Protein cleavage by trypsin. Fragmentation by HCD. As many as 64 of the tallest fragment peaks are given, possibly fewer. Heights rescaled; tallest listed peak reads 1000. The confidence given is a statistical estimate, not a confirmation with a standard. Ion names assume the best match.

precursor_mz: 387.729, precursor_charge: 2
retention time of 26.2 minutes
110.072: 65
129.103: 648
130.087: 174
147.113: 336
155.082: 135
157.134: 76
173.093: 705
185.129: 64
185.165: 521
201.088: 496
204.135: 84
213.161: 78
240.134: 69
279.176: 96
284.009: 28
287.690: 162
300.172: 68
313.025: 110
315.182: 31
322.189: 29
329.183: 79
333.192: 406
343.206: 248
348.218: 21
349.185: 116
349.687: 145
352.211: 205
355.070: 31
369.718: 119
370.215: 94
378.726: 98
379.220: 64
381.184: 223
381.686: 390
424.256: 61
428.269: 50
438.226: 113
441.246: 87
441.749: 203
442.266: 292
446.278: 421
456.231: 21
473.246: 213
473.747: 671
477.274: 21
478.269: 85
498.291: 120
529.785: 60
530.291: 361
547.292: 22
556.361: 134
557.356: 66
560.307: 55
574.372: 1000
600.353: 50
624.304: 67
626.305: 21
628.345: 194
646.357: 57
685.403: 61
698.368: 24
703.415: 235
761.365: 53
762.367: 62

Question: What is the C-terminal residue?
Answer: The residue is lysine (K).

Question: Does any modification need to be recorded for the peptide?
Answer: Nope.

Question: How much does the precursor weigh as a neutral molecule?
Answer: Take the m/z, subtract 1.00728, multiply what remains by 2, and you get 773.443 Da.

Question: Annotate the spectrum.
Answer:
m/z 129.10: y1-H2O
m/z 130.09: y1-NH3
m/z 147.11: y1
m/z 173.09: a2
m/z 201.09: b2
m/z 279.18: y4-NH3++
m/z 287.69: y4++
m/z 300.17: int. IW
m/z 315.18: y2-H2O
m/z 329.18: b3
m/z 333.19: y2
m/z 343.21: y5-H2O++
m/z 352.21: y5++
m/z 378.73: precursor-H2O++
m/z 379.22: precursor-NH3++
m/z 424.26: b4-H2O
m/z 428.27: y3-H2O
m/z 442.27: b4
m/z 446.28: y3
m/z 556.36: y4-H2O
m/z 574.37: y4
m/z 600.35: a5
m/z 628.35: b5
m/z 685.40: y5-H2O
m/z 703.42: y5

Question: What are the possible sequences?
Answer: {"AEKIWK": "98%"}

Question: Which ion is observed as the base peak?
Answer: You are looking at y4 at m/z 574.372, which corresponds to the last 4 residues (KIWK), charge 1+.

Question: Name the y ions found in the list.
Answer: y1, y2, y3, y4 and y5.